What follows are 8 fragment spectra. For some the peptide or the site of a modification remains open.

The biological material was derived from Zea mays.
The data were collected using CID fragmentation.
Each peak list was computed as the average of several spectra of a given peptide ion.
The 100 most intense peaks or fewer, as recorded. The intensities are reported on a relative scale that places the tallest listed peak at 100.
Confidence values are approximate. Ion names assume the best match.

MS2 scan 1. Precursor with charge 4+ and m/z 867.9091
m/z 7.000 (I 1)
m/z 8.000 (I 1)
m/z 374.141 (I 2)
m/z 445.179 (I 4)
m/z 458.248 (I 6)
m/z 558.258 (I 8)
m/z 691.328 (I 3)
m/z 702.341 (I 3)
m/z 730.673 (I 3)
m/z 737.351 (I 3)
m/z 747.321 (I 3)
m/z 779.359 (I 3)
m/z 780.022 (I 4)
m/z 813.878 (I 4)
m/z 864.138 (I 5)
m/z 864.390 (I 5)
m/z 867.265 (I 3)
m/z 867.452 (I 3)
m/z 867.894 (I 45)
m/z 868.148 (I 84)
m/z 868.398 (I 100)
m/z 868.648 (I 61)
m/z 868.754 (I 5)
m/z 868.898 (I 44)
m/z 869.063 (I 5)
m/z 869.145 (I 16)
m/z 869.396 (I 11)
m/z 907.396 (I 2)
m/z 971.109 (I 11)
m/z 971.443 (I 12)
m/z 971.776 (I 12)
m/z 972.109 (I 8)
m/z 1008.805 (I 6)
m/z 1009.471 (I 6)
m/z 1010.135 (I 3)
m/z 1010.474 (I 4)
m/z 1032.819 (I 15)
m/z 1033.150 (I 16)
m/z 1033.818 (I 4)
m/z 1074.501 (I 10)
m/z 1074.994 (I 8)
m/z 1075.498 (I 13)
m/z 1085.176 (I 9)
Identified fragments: 868.398 is precursor 4+ M+2; 868.148 is precursor 4+ M+1; 868.648 is precursor 4+ M+3; 867.894 is precursor 4+; 1075.498 is y19-NH3 2+ M+2; 971.443 is y26 3+ M+1; 971.776 is y26 3+ M+2; 971.109 is y26 3+; 1074.501 is y19-NH3 2+; 972.109 is y26 3+ M+3; 1074.994 is y19-NH3 2+ M+1; 558.258 is b6; 1008.805 is y27 3+; 445.179 is b5; 907.396 is y7; 374.141 is b4
Peptide call: C[+57.0215]GGVAIGVGMQHHVADGFSGLHFINSWADLC[+57.0215]R
Certainty: low, 60%

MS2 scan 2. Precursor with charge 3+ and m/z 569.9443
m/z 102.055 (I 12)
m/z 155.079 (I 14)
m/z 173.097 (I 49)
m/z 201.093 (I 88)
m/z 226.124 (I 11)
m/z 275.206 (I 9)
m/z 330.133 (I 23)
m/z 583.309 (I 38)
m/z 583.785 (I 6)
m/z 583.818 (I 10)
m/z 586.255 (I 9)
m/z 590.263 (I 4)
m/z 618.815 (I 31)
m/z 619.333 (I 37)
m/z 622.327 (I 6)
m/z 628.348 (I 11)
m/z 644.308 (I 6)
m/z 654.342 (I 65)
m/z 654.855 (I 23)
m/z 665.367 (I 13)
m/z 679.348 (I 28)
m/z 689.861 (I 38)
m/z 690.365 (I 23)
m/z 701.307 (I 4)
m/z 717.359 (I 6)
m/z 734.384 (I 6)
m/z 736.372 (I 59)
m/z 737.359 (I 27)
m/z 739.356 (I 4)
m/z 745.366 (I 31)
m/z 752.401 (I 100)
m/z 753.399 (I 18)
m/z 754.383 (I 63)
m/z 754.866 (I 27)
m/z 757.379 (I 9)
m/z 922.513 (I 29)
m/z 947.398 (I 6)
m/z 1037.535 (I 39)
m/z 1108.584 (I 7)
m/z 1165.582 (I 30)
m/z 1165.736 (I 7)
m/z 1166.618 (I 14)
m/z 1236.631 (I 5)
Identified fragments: 752.401 is y6; 201.093 is b2; 654.342 is y13 2+; 754.383 is y15 2+; 173.097 is a2; 1037.535 is y9; 689.861 is y14 2+; 583.309 is y11 2+; 745.366 is y15-H2O 2+; 618.815 is y12 2+; 1165.582 is y11; 922.513 is y8; 654.855 is y13 2+ M+1; 690.365 is y14 2+ M+1; 330.133 is b3; 753.399 is y6 M+1; 665.367 is y5; 102.055 is imm. E; 583.818 is y11 2+ M+1; 275.206 is y2; 1108.584 is y10; 734.384 is y6-H2O; 1236.631 is y12
Peptide call: AEEAAAGADGLSDFQKK
Certainty: very high, 99%
Calculated mass: 1706.8111 Da
Share of listed intensity explained: 72%

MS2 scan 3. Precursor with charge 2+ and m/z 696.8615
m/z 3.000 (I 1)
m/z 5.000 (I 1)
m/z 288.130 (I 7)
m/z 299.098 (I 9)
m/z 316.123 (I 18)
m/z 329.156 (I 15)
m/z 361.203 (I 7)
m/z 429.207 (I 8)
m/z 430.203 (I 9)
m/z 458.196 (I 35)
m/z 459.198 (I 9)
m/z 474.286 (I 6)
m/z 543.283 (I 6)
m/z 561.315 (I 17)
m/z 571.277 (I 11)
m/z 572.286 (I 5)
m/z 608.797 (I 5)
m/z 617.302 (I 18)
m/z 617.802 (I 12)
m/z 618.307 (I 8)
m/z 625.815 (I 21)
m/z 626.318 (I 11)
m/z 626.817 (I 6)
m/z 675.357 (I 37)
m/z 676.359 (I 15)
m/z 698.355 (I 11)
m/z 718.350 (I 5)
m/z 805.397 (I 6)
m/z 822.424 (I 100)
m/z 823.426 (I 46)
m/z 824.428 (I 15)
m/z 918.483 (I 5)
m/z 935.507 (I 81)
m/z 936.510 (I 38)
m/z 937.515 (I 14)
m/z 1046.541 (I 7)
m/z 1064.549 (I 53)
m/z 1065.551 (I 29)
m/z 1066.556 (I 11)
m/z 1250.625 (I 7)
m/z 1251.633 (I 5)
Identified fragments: 822.424 is y7; 935.507 is y8; 1064.549 is y9; 823.426 is y7 M+1; 936.510 is y8 M+1; 675.357 is y6; 458.196 is b4; 1065.551 is y9 M+1; 625.815 is y10 2+; 316.123 is internal WE; 617.302 is y10-NH3 2+; 561.315 is y5; 329.156 is b3; 676.359 is y6 M+1; 824.428 is y7 M+2; 937.515 is y8 M+2; 617.802 is y10-NH3 2+ M+1; 571.277 is b5; 1066.556 is y9 M+2; 626.318 is y10 2+ M+1; 430.203 is a4; 459.198 is b4 M+1; 618.307 is y10-NH3 2+ M+2; 429.207 is internal WEI; 1250.625 is y10; 1046.541 is y9-H2O; 288.130 is internal WE-CO; 361.203 is y3; 543.283 is a5; 805.397 is y7-NH3; 626.817 is y10 2+ M+2; 474.286 is y4; 572.286 is b5 M+1; 718.350 is b6; 918.483 is y8-NH3; 1251.633 is y10 M+1
Peptide call: AAWEIFNSLDVK
Certainty: very high, 99%
Calculated mass: 1391.7085 Da
Share of listed intensity explained: 97%

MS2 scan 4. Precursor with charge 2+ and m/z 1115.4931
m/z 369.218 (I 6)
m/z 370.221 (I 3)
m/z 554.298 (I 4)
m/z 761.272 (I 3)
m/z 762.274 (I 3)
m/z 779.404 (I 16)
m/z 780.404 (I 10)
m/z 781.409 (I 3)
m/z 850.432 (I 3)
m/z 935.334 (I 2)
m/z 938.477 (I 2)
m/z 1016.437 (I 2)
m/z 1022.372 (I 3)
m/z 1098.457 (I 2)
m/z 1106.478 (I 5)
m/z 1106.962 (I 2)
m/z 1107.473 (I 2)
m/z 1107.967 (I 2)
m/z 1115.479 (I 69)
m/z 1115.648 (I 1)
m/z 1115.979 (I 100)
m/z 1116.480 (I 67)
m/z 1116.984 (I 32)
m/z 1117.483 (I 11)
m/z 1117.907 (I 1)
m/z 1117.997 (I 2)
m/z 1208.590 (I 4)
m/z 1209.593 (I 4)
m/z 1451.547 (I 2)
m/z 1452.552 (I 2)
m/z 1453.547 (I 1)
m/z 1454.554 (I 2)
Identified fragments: 1115.979 is precursor 2+ M+1; 1115.479 is precursor 2+; 1116.480 is precursor 2+ M+2; 1116.984 is precursor 2+ M+3; 779.404 is y8; 780.404 is y8 M+1; 369.218 is y3; 1106.478 is precursor-H2O 2+; 1208.590 is y13; 554.298 is y5; 1209.593 is y13 M+1; 1022.372 is b11; 370.221 is y3 M+1; 761.272 is b8; 850.432 is y9; 781.409 is y8 M+2; 762.274 is b8 M+1; 1107.473 is precursor-NH3 2+ M+1; 1452.552 is b16 M+1; 1107.967 is precursor-NH3 2+ M+2; 1451.547 is b16; 935.334 is b10; 1106.962 is precursor-NH3 2+; 1453.547 is b16 M+2
Peptide call: AQAAC[+57.0215]SGDSSSPSSSAPGAGQPPR
Certainty: high, 90%
Calculated mass: 2228.9716 Da
Share of listed intensity explained: 94%

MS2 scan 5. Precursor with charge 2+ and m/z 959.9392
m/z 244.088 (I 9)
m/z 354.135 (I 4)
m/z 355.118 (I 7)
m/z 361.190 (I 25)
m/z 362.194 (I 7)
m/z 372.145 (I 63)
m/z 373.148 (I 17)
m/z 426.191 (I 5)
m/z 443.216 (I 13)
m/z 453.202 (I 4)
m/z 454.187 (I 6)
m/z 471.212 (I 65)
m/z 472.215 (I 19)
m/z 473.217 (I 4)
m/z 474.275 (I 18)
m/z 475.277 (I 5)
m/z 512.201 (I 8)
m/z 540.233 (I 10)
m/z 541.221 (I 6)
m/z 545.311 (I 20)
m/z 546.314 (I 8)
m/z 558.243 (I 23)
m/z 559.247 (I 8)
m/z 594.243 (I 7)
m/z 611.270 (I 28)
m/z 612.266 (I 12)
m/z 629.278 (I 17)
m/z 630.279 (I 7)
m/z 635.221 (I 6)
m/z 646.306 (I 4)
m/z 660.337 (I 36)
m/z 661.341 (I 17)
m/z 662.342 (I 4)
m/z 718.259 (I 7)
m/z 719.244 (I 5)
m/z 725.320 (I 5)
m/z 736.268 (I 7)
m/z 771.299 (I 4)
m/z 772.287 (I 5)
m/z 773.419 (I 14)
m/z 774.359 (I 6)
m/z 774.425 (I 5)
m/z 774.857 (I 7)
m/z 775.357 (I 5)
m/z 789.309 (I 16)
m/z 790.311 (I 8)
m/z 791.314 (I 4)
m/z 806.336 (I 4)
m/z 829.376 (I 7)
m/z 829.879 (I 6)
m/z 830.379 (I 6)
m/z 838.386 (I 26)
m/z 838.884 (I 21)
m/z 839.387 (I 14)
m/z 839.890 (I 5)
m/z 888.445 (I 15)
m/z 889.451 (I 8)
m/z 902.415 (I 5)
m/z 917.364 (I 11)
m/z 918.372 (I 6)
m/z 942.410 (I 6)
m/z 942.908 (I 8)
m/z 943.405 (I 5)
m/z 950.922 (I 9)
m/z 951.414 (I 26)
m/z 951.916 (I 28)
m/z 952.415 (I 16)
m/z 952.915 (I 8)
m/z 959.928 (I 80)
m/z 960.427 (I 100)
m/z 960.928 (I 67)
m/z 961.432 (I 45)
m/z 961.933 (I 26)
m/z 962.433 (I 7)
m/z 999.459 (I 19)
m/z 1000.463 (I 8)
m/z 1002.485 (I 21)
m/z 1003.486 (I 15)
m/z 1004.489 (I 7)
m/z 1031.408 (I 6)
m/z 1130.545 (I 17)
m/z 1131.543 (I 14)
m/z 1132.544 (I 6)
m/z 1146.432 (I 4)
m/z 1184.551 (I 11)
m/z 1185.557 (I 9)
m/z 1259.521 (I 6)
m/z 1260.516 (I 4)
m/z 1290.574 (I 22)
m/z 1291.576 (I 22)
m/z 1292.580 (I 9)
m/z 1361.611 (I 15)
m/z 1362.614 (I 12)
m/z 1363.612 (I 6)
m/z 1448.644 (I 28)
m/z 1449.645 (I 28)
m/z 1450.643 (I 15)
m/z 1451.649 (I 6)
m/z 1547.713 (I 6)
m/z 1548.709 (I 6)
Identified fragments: 960.427 is precursor 2+ M+1; 959.928 is precursor 2+; 960.928 is precursor 2+ M+2; 471.212 is b4; 372.145 is b3; 961.432 is precursor 2+ M+3; 660.337 is y5; 611.270 is b6-H2O; 1449.645 is y12 M+1; 951.916 is precursor-NH3 2+ M+1; 1448.644 is y12; 838.386 is y14 2+; 951.414 is precursor-NH3 2+; 361.190 is y2; 558.243 is b5; 1290.574 is y10; 1291.576 is y10 M+1; 838.884 is y14 2+ M+1; 1002.485 is y8; 545.311 is y4; 472.215 is b4 M+1; 474.275 is y3; 373.148 is b3 M+1; 1130.545 is y9; 661.341 is y5 M+1; 629.278 is b6; 952.415 is precursor-NH3 2+ M+2; 789.309 is b7; 1450.643 is y12 M+2; 1361.611 is y11; 1003.486 is y8 M+1; 888.445 is y7; 773.419 is y6; 839.387 is y14 2+ M+2; 1131.543 is y9 M+1; 443.216 is a4; 1362.614 is y11 M+1; 612.266 is b6-H2O M+1; 917.364 is b8; 540.233 is b5-H2O; 244.088 is b2; 1292.580 is y10 M+2; 950.922 is precursor-H2O 2+; 559.247 is b5 M+1; 952.915 is precursor-NH3 2+ M+3; 790.311 is b7 M+1; 889.451 is y7 M+1; 546.314 is y4 M+1; 1004.489 is y8 M+2; 355.118 is b3-NH3; 774.857 is y13 2+ M+1; 630.279 is b6 M+1; 829.376 is y14-H2O 2+; 362.194 is y2 M+1; 1363.612 is y11 M+2; 830.379 is y14-H2O 2+ M+2; 1259.521 is b11; 918.372 is b8 M+1; 774.359 is y13 2+; 541.221 is b5-NH3; 829.879 is y14-H2O 2+ M+1; 454.187 is b4-NH3; 1451.649 is y12 M+3; 1548.709 is y13 M+1; 1132.544 is y9 M+2; 1547.713 is y13; 1031.408 is b9; 775.357 is y13 2+ M+2; 774.425 is y6 M+1; 475.277 is y3 M+1; 839.890 is y14 2+ M+3; 772.287 is b7-NH3; 902.415 is y15 2+; 453.202 is b4-H2O; 354.135 is b3-H2O; 1260.516 is b11 M+1; 473.217 is b4 M+2; 771.299 is b7-H2O; 662.342 is y5 M+2; 1146.432 is b10; 791.314 is b7 M+2
Peptide call: DQQVSAC[+57.0215]QNDIDALWR
Certainty: very high, 99%
Calculated mass: 1917.8639 Da
Share of listed intensity explained: 89%

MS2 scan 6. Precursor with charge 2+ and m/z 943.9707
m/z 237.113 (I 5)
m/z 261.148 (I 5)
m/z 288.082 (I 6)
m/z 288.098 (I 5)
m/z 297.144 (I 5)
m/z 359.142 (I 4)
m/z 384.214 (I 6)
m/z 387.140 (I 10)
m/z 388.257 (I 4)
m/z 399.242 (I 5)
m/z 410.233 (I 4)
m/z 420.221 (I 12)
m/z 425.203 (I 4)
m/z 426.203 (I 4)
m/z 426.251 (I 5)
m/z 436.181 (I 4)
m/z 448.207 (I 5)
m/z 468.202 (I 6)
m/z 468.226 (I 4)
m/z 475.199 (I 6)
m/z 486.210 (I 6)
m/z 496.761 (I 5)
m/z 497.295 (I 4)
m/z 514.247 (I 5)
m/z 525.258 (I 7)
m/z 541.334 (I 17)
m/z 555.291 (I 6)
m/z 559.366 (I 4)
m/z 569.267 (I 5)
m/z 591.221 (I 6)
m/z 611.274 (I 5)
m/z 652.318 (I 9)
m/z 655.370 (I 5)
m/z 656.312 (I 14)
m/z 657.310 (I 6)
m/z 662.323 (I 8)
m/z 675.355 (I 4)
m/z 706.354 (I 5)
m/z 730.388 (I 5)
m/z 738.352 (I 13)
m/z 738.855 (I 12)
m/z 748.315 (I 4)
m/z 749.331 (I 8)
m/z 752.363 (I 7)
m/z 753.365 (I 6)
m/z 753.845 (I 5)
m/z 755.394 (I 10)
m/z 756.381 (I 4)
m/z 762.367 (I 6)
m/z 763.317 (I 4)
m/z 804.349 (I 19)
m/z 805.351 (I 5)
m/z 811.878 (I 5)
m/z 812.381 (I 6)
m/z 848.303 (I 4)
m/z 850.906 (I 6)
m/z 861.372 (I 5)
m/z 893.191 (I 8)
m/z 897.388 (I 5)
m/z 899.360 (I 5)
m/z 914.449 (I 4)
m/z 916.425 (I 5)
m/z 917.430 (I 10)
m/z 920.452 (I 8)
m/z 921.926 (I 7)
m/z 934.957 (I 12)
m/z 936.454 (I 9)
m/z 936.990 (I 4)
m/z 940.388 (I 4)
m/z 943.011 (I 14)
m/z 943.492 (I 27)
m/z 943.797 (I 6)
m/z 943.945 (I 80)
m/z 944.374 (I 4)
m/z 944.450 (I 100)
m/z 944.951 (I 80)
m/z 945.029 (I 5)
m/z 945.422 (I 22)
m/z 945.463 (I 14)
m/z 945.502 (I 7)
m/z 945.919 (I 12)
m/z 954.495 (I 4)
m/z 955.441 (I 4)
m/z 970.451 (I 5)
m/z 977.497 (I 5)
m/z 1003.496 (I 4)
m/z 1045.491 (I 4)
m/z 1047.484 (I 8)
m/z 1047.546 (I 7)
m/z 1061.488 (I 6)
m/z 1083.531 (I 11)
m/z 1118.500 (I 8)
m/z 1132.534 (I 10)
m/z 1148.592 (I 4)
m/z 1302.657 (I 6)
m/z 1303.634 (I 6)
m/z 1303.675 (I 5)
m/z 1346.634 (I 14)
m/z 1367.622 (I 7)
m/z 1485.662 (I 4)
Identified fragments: 944.450 is precursor 2+ M+1; 943.945 is precursor 2+; 944.951 is precursor 2+ M+2; 656.312 is b7; 945.463 is precursor 2+ M+3; 738.352 is b8-NH3; 934.957 is precursor-H2O 2+; 387.140 is b4; 755.394 is b8; 1132.534 is y11; 1061.488 is y10; 288.082 is b3; 468.202 is b5-H2O; 1302.657 is y13; 486.210 is b5; 657.310 is b7 M+1; 514.247 is y5-H2O; 861.372 is y8; 1303.675 is y13 M+1; 261.148 is y2
Peptide call: DN[+0.9840]GVVVAVASIDDVEAANK
Certainty: very high, 99%
Calculated mass: 1885.9269 Da
Share of listed intensity explained: 43%

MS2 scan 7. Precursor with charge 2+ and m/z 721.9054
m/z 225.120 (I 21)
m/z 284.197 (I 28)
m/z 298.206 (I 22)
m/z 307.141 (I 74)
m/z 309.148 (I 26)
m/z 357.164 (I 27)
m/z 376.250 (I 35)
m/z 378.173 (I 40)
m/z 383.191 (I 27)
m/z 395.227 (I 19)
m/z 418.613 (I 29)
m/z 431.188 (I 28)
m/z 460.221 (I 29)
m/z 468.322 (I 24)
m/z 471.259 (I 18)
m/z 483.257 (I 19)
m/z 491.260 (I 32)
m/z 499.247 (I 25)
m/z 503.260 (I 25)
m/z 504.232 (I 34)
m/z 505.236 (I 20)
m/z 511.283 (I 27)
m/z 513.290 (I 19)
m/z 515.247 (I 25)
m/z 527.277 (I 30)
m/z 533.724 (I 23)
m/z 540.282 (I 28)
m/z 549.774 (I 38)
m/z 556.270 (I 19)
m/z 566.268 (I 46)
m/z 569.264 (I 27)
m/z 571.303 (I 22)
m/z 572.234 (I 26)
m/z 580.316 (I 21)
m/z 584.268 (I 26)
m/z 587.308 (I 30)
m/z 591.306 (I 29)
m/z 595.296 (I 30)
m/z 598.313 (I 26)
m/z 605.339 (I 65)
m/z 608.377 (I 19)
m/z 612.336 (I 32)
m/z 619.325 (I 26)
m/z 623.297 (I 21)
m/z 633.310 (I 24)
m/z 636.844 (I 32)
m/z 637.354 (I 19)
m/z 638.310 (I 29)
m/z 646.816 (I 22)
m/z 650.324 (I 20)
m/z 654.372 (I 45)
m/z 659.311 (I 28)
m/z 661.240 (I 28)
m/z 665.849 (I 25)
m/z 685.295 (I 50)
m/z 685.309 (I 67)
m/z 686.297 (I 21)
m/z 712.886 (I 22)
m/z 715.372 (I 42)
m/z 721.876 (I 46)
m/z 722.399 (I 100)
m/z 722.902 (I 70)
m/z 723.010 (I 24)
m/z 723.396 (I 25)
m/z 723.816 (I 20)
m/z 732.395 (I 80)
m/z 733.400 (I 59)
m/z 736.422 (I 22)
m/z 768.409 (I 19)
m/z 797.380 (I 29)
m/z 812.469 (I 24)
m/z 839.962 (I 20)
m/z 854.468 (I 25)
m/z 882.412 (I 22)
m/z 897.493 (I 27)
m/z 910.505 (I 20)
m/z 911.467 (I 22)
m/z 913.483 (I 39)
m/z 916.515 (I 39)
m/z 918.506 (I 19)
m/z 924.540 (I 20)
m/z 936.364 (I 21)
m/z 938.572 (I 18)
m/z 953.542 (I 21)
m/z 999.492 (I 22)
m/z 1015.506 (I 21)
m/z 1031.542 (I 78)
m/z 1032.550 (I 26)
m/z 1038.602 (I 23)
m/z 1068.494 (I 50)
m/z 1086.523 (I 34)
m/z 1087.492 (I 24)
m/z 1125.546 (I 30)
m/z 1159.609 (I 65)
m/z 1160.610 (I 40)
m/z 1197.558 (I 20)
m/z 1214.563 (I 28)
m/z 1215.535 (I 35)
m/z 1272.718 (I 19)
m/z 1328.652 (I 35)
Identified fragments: 732.395 is y6; 1031.542 is y9; 307.141 is y2; 1159.609 is y10; 733.400 is y6 M+1; 715.372 is y6-NH3; 378.173 is y3; 1160.610 is y10 M+1; 916.515 is y8; 636.844 is y11 2+; 491.260 is y4; 587.308 is y5-NH3; 527.277 is b5; 284.197 is b3; 1032.550 is y9 M+1; 598.313 is b6; 298.206 is internal ILA; 571.303 is y10-H2O 2+; 712.886 is precursor-H2O 2+; 580.316 is y10 2+; 395.227 is b4-NH3; 637.354 is y11 2+ M+1; 1272.718 is y11
Peptide call: AVLQDALQILAC[+57.0215]K
Certainty: very high, 99%
Calculated mass: 1441.7963 Da
Share of listed intensity explained: 28%

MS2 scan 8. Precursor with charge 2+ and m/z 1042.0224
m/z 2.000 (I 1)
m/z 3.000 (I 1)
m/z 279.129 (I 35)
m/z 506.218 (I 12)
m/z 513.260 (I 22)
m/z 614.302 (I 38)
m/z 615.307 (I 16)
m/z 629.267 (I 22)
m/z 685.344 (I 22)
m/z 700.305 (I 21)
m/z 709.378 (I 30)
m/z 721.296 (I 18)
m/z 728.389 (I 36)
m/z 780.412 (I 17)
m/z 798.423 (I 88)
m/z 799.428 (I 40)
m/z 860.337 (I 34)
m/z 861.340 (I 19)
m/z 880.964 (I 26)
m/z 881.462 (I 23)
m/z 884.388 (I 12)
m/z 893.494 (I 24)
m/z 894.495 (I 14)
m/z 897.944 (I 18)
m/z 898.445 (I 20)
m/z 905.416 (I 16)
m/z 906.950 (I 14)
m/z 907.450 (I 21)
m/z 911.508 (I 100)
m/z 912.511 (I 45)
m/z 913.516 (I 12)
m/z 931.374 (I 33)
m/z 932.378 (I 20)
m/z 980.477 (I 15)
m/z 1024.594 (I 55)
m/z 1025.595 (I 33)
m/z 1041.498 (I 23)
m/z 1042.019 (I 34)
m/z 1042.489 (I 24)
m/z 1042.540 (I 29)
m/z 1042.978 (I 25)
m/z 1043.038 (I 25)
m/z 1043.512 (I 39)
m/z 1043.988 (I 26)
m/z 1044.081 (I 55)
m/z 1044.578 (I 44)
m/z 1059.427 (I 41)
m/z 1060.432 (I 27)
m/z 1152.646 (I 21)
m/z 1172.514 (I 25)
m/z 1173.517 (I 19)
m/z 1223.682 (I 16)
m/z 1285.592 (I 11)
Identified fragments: 911.508 is b9; 798.423 is b8; 1024.594 is b10; 912.511 is b9 M+1; 1059.427 is y10; 799.428 is b8 M+1; 614.302 is b6; 1042.019 is precursor 2+; 860.337 is y8; 931.374 is y9; 1025.595 is b10 M+1; 709.378 is b7-H2O; 1060.432 is y10 M+1; 1172.514 is y11; 893.494 is b9-H2O; 629.267 is y6; 513.260 is b5; 1152.646 is b11; 700.305 is y7; 932.378 is y9 M+1; 861.340 is y8 M+1; 1173.517 is y11 M+1; 780.412 is b8-H2O; 615.307 is b6 M+1; 1223.682 is b12; 894.495 is b9-H2O M+1; 913.516 is b9 M+2; 1285.592 is y12
Peptide call: AIAEQTLALLQAC[+57.0215]ASSTTFS
Certainty: high, 90%
Calculated mass: 2082.0303 Da
Share of listed intensity explained: 60%